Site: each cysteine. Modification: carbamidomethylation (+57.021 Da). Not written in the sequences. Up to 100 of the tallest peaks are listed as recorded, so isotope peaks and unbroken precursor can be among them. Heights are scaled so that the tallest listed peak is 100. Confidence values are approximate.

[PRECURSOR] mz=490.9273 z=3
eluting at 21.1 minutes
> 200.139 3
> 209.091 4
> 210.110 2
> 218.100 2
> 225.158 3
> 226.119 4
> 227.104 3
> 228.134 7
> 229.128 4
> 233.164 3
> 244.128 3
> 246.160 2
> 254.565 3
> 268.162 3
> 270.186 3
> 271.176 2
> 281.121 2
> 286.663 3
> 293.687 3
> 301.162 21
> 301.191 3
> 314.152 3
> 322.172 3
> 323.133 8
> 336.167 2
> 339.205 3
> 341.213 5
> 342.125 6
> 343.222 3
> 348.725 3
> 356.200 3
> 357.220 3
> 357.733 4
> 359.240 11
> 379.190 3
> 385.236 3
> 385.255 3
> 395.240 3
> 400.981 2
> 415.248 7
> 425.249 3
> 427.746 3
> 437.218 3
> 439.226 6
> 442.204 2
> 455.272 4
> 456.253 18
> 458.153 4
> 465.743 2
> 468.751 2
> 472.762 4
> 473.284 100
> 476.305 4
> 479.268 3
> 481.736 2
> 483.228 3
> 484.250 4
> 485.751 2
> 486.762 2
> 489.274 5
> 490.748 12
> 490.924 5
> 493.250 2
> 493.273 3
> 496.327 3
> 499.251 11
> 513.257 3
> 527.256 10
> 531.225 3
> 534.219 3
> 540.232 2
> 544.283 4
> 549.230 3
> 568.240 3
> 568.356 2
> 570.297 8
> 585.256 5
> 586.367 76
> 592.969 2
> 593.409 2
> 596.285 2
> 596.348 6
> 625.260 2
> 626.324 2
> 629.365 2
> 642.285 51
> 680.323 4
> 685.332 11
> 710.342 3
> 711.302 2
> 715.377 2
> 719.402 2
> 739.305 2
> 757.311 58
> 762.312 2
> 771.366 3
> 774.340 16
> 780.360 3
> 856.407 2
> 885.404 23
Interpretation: SGRPEDDKINLAR
Match probability: 99%
Mods: none
Formula: C60H103N21O22
Explained intensity: 60%
Backbone bonds with an ion: 7 of 12
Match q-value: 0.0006
Termini: one end was not made by the enzyme
Order taken from the database: S1-R3, P4-E5, L11-R13
Fragment matches: 200.139 [internal IN-CO], 209.091 [internal PE-H2O], 227.104 [internal PE], 228.134 [internal IN], 229.128 [y2-NH3], 244.128 [internal DK], 293.687 [y5++], 301.162 [b3], 357.733 [y6++], 359.240 [y3], 415.248 [y7++], 455.272 [y4-H2O], 456.253 [y4-NH3], 472.762 [y8++], 473.284 [y4], 490.924 [p+++], 527.256 [b5], 586.367 [y5], 625.260 [b6-NH3], 642.285 [b6], 739.305 [b7-H2O], 757.311 [b7], 885.404 [b8]

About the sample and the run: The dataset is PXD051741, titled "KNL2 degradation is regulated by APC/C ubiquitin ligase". Biological source: Arabidopsis thaliana. The protease used was trypsin. Instrument for these spectra: maXis.